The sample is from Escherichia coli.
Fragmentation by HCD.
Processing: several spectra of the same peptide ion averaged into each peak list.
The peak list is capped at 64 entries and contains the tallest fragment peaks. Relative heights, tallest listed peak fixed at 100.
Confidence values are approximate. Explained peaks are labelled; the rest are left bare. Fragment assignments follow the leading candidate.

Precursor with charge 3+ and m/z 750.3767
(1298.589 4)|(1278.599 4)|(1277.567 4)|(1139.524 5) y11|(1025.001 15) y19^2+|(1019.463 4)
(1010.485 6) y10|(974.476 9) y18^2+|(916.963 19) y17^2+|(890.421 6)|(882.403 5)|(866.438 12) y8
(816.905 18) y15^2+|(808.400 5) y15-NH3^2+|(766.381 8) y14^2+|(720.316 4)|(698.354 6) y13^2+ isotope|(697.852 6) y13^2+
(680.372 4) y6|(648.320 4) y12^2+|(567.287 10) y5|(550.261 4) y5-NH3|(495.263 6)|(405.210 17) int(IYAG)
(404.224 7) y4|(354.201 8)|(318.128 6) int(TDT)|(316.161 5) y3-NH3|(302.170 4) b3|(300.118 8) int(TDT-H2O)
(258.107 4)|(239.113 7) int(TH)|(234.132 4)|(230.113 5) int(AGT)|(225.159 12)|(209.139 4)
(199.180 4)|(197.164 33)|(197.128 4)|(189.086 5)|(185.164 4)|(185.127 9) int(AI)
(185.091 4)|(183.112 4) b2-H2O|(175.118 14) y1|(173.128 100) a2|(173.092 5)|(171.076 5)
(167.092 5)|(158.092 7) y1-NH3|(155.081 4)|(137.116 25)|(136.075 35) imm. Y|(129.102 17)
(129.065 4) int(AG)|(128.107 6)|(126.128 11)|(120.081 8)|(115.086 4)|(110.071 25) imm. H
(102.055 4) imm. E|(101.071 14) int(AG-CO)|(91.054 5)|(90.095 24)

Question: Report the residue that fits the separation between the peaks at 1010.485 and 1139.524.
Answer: The peaks are 129.039 apart, matching glutamate (E) with residue mass 129.043.

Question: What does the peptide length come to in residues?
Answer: Its length is 21 residues.

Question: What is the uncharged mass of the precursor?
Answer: The expression (m/z − 1.00728) × 3 evaluates to 2248.108 Da.

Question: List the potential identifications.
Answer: SLTDTVTHVREGSDAIYAGTR, probability 0.99